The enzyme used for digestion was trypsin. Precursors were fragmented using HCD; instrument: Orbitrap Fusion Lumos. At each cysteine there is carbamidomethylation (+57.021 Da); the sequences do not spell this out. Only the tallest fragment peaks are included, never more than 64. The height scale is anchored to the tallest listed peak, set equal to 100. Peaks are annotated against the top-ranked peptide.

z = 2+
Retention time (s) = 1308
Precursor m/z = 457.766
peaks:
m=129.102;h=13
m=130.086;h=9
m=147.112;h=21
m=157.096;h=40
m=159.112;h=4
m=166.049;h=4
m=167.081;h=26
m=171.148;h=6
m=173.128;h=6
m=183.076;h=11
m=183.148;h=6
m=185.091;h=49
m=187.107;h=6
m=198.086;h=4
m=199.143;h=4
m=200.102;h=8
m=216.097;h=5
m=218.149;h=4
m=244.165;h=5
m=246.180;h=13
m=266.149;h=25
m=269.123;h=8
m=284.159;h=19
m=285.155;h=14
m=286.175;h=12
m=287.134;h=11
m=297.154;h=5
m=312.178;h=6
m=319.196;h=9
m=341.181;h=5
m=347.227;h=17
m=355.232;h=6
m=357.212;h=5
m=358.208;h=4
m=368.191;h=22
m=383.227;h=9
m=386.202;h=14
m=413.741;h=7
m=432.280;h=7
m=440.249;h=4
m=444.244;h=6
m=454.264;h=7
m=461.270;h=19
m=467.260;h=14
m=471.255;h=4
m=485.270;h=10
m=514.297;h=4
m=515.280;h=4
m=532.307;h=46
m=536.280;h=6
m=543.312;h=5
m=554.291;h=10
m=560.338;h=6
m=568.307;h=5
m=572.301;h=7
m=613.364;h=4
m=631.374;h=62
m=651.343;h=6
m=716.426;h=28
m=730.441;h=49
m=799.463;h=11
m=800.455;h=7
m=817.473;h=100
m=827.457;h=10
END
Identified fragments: y8 at 817.473; y6 at 631.374; y7 at 730.441; b2 at 185.091; y5 at 532.307; a2 at 157.096; b2-18 at 167.081; b3-18 at 266.149; y1 at 147.112; b3 at 284.159; y4 at 461.270; y3 at 347.227; internal-VAN at 285.155; internal-VANT at 386.202; y1-18 at 129.102; y2 at 246.180; internal-SVV at 286.175; internal-ANT at 287.134; y8-18 at 799.463; b4 at 383.227; y1-17 at 130.086; internal-ANT-18 at 269.123; b5 at 454.264; y8-17 at 800.455; b7-18 at 651.343; a4 at 355.232; internal-VV-28 at 171.148; y4-17 at 444.244; internal-SV at 187.107; internal-NT at 216.097; b6 at 568.307; y7-17^2 at 357.212; y5-18 at 514.297; y5-17 at 515.280; internal-VV at 199.143; internal-SV-28 at 159.112; internal-NT-18 at 198.086; y6-18 at 613.364
First choice: PSVVANTVK - 99%
PTMs: none
Molecular formula: C40H71N11O13
Theoretical neutral mass: 913.5233 Da
Matched intensity: 76%
Bonds covered: 8 of 8
Neutral mass: 913.517 Da
Cleavage: one end was not made by the enzyme